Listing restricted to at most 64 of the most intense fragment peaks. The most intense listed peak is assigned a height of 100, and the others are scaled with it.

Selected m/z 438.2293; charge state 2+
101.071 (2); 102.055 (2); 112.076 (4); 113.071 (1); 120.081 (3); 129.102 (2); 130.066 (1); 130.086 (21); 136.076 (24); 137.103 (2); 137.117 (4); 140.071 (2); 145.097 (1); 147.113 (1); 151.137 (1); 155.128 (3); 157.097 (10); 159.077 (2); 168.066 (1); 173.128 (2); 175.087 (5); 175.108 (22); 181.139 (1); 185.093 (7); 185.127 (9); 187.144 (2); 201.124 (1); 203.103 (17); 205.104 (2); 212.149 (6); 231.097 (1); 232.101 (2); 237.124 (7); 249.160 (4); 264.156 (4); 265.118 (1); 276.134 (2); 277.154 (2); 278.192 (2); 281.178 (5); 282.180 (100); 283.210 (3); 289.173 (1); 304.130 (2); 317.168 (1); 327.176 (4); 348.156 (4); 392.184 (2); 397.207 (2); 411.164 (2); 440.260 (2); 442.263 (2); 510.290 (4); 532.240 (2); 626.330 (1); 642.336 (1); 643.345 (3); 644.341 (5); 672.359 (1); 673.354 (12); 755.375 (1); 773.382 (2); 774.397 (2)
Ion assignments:
185.127  y1+
282.180  y2+
397.207  y3+
510.290  y4+
673.354  y5+
774.397  y6+
203.103  b2+
185.093  b2-H2O+
348.156  b3-H2O+
175.108  a2+
237.124  int(TY-CO)
249.160  int(YI-CO)
265.118  int(TY)
277.154  int(YI)
392.184  int(YID)
136.076  imm Y
Best match: TTYIDPR[Label:13C(6)15N(4)] (prob. 90%); TTYLDPR[Label:13C(6)15N(4)] (prob. 5%)
These differ only by I and L, which have the same mass.
Mods: a heavy SILAC label on R7
Molecular formula: C32[13C]6H60N6[15N]4O13
Error: +1.9 ppm
Share of listed intensity explained: 62%
Backbone bonds with an ion: 6 of 6
Stretches of unproven order: none

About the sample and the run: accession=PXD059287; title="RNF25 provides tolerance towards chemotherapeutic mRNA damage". The sample under study is from Homo sapiens. SILAC HAP1 lysates (RIPA, 500 mM NaCl, sonication) pooled 1:1:1, acetone precipitated, trypsin digested; diGly antibody or TiO2 enrichment, SCX fractionation, StageTips; nanoLC C18 55 cm, DDA top15 HCD on Orbitrap. Sample conditions: strain: HAP1; material: cells; dose: 5 µM; time: 4 hours; extract: diGly (ubiquitin remnant) peptide enrichment. The protease here was trypsin. The fragmentation method was HCD, and the measurements were made on Q Exactive Plus.